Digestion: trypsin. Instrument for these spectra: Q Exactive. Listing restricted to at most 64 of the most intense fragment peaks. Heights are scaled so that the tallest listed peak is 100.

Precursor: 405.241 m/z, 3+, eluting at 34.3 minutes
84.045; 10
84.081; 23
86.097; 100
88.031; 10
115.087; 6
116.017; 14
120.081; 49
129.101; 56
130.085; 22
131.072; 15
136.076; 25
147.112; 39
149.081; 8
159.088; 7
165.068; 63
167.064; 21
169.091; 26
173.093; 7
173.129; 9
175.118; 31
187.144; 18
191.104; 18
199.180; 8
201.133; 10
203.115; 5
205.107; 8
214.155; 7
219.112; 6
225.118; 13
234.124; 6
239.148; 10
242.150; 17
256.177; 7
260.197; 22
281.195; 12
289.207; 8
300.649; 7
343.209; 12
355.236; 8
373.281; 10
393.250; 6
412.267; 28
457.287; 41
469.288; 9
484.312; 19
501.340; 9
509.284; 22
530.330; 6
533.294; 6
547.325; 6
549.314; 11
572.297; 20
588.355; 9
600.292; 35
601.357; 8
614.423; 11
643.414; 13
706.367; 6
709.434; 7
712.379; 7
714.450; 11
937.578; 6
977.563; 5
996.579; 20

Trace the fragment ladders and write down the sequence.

Precursor: m/z 405.241; charge: 3+; neutral mass: 1212.701 Da.

In the y series, reading runs from the C-terminus and begins at water plus a proton (19.018):
y1 147.112: +128.094 = K
y2 260.197: +113.085 = L/I
y3 373.281: +113.084 = L/I
y4 501.340: +128.059 = Q
y5 614.423: +113.083 = L/I
Taking the last y ion from MH+ leaves 599.29 = a stretch that the mass alone does not identify

b series, read from the N-terminus, starting from a proton (1.007):
b2 256.177: +255.170 = a gap that could be R + V
b3 343.209: +87.032 = S
b5 600.292: +257.083 = a gap that could be C(+57.02) + P, or E + Q

Putting the steps together: <255.170>S<257.083>LQLLK. This is not a full sequence. Mass does not tell L from I, so L stands for either.

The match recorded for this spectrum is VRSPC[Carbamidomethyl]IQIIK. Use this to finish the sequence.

- VR: calculated 255.170, observed 255.170
- PC[Carbamidomethyl]: calculated 257.083, observed 257.083
Peptide mass: 1212.701 Da (calculated).

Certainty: 99%
Annotation: 84.045 immonium Q-17; 84.081 immonium K-17; 86.097 immonium L/I; 120.081 b2-17(2+); 129.101 y1-18; 130.085 y1-17; 147.112 y1; 187.144 y3(2+); 239.148 b2-17; 256.177 b2; 260.197 y2; 300.649 b5(2+); 343.209 b3; 355.236 int. IQI; 373.281 y3; 484.312 y4-17; 501.340 y4; 549.314 y9-17(2+); 572.297 a5; 600.292 b5; 614.423 y5